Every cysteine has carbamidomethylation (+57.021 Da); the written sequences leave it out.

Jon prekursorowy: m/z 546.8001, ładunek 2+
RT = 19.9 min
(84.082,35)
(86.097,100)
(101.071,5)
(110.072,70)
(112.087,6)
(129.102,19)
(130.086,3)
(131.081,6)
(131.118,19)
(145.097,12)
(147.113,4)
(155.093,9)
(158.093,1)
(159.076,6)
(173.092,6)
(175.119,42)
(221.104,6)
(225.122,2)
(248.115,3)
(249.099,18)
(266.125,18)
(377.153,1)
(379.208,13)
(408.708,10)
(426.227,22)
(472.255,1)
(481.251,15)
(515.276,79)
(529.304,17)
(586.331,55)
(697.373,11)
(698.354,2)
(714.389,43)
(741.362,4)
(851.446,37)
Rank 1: IQHQGPGTVR
Certainty: 99%
Mods: none | Molecular formula: C46H77N17O14 | Calculated monoisotopic mass: 1091.5836 Da | Explained intensity: 65% | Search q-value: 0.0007
Assignments: {"86.10": "imm L/I", "110.07": "imm H", "586.33": "y6", "714.39": "y7", "175.12": "y1", "851.45": "y8", "426.23": "y8++", "266.13": "internal QH", "529.30": "y5", "481.25": "y9-H2O++", "379.21": "b3", "131.08": "internal GT-CO", "112.09": "imm R-NH3", "159.08": "internal GT", "101.07": "imm Q", "225.12": "b2-NH3", "158.09": "y1-NH3"}

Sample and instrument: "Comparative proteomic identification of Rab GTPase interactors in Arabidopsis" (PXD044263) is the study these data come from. organism=Arabidopsis thaliana. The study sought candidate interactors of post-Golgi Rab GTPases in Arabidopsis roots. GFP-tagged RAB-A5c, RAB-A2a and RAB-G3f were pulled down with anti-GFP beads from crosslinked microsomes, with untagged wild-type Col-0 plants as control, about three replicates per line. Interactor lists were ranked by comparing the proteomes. Sample conditions: strain: Col-0; material: roots; treatment: naphthyl acetic acid; dose: 5 µM; time: 3 days after treatment (17 days growth); medium: 0.3x Murashige and Skoog, 1% sucrose, liquid; extract: anti-GFP co-immunoprecipitation of crosslinked microsomes. enzyme=trypsin. Spectra were acquired on Q Exactive.